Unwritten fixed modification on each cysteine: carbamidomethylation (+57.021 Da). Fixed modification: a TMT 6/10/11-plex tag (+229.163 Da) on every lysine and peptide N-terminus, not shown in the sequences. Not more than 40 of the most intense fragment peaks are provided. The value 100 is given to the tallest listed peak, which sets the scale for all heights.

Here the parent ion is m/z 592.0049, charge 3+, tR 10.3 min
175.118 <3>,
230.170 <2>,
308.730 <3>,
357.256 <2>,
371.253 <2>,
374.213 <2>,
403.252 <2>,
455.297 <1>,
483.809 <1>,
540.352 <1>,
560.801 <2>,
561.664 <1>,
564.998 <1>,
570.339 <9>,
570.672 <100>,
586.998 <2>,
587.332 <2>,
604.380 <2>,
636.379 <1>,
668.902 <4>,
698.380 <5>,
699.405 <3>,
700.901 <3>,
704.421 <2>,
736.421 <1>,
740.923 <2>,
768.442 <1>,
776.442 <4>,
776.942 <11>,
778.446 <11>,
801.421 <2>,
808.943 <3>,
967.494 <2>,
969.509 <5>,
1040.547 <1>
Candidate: M[Oxidation]KAPAGLQEAQR
Match probability: 0.90
Chemical formula: C70[13C]8H134N20[15N]2O22S; Monoisotopic mass: 1772.9973 Da; Precursor mass error: -2.5 ppm; Matched intensity: 63%; Cleavages seen: 8 of 11; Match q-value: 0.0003; Species: Chaetomium thermophilum; Observed mass: 1772.993 Da
Peak identities: y1 (175.12) | cleaved tag (230.17) | y3 (374.21) | b3^2+ (403.25) | precursor-CH4SO^3+ (570.67) | b8^2+ (636.38) | y11^2+ (699.41) | b9^2+ (700.90) | b10^2+ (736.42) | y7 (801.42) | y9 (969.51) | y10 (1040.55)

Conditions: Sample organism: Thermochaetoides thermophila. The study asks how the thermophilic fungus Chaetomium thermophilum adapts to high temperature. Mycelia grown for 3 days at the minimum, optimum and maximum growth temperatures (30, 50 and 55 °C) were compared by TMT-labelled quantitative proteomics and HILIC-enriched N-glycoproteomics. Sample details: strain: CGMCC 3.17990; material: mycelium; medium: CCM medium; time: 3 days growth; temperature: 30, 50 and 55 °C mixed in one TMT set; fraction: 12. The protease used was trypsin. The fragmentation method was HCD, and the measurements were made on Q Exactive Plus.